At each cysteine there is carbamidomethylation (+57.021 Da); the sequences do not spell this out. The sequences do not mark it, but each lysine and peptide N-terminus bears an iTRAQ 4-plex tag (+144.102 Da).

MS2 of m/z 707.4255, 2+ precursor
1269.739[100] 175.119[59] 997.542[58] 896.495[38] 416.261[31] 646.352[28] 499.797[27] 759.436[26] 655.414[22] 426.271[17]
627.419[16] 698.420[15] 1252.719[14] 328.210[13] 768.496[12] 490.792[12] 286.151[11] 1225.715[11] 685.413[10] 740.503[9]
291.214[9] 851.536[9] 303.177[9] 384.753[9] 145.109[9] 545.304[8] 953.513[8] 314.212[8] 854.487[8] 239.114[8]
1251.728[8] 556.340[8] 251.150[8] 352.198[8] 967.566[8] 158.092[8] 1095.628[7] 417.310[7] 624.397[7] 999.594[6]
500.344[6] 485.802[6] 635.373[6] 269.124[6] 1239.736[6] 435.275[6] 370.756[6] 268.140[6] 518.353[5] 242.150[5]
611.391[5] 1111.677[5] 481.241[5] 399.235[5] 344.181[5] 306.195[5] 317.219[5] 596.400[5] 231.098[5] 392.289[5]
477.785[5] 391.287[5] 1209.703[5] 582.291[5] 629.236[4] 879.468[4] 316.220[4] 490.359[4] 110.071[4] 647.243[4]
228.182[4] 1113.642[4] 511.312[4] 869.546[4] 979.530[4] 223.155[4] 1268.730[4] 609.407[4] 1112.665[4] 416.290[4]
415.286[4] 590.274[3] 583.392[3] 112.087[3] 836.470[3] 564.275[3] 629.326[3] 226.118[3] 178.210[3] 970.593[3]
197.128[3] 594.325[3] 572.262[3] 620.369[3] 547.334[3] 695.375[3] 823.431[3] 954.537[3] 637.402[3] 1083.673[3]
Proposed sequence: KTHLTELQR
Match probability: 0.99
Modifications: only the fixed ones
Elemental formula: C56[13C]6H108N18[15N]2O17
Matched intensity: 60%
Protein match: 2-oxoglutarate dehydrogenase complex component E1 (Ogdh, Q60597)
Organism: Mus musculus
Observed mass: 1412.836 Da
Order taken from the database: none
Fragment matches: 110.071 is H immonium | 112.087 is R-NH3 immonium | 145.109 is whole tag | 158.092 is y(1)-NH3 | 175.119 is y(1) | 223.155 is int. HL-CO | 231.098 is int. TE | 239.114 is int. TH | 242.150 is int. LQ | 251.150 is int. HL | 286.151 is y(2)-NH3 | 303.177 is y(2) | 344.181 is int. LTE | 352.198 is int. THL | 384.753 is b(4) 2+ | 399.235 is y(3)-NH3 | 416.261 is y(3) | 417.310 is b(1) | 426.271 is b(5)-H2O 2+ | 435.275 is b(5) 2+ | 481.241 is int. HLTE | 490.359 is a(2) | 490.792 is b(6)-H2O 2+ | 499.797 is b(6) 2+ | 500.344 is b(2)-H2O | 518.353 is b(2) | 545.304 is y(4) | 547.334 is b(7)-H2O 2+ | 556.340 is b(7) 2+ | 620.369 is b(8) 2+ | 627.419 is a(3) | 629.326 is y(5)-NH3 | 637.402 is b(3)-H2O | 646.352 is y(5) | 655.414 is b(3) | 698.420 is prec-H2O 2+ | 740.503 is a(4) | 759.436 is y(6) | 768.496 is b(4) | 851.536 is b(5)-H2O | 869.546 is b(5) | 879.468 is y(7)-NH3 | 896.495 is y(7) | 979.530 is y(8)-H2O | 997.542 is y(8) | 1083.673 is a(7) | 1111.677 is b(7) | 1239.736 is b(8)

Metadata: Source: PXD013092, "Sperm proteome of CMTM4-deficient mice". Sampled organism(s): Mus musculus. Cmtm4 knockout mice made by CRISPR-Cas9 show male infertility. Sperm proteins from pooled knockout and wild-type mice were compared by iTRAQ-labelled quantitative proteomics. Recorded for this sample: material: sperm; itraq mix: Cmtm4 knockout and wild type. Digest: trypsin. The peptides were measured on Q Exactive.